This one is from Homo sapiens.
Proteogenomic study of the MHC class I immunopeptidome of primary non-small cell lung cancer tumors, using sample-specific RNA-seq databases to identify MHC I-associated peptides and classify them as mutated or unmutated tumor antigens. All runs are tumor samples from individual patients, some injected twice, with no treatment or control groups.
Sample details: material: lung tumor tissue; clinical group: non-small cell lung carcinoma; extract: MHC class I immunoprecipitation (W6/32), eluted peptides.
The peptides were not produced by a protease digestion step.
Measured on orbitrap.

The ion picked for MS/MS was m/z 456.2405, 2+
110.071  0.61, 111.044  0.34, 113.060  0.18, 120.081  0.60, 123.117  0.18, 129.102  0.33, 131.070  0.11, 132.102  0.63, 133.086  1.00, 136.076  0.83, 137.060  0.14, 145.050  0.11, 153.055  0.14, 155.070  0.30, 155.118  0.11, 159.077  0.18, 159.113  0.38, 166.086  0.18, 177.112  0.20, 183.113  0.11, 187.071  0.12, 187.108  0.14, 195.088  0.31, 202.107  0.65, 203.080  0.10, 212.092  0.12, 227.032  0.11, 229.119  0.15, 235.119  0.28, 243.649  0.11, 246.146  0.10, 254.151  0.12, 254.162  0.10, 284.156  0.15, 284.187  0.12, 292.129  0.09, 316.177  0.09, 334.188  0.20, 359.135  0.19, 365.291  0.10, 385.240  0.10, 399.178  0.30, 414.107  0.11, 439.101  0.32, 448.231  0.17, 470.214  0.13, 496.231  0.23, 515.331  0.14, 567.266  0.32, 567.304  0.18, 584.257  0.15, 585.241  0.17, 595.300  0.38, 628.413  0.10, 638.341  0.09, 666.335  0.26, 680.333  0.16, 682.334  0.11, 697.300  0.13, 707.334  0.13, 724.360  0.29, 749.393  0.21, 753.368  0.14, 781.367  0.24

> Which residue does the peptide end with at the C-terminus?
Leucine or isoleucine [L/I].

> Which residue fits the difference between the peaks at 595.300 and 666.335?
They sit 71.035 apart, and that matches alanine (A) (residue mass 71.037).

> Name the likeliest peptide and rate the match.
- VPHGGFANI (confidence 0.99)

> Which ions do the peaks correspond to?
110.071 -> immonium H; 120.081 -> immonium F; 132.102 -> y1; 229.119 -> y2-NH3; 246.146 -> y2; 316.177 -> b3-H2O; 334.188 -> b3; 399.178 -> int HGGF; 448.231 -> b5; 496.231 -> int PHGGF; 567.266 -> int PHGGFA; 567.304 -> a6; 595.300 -> b6; 638.341 -> a7; 666.335 -> b7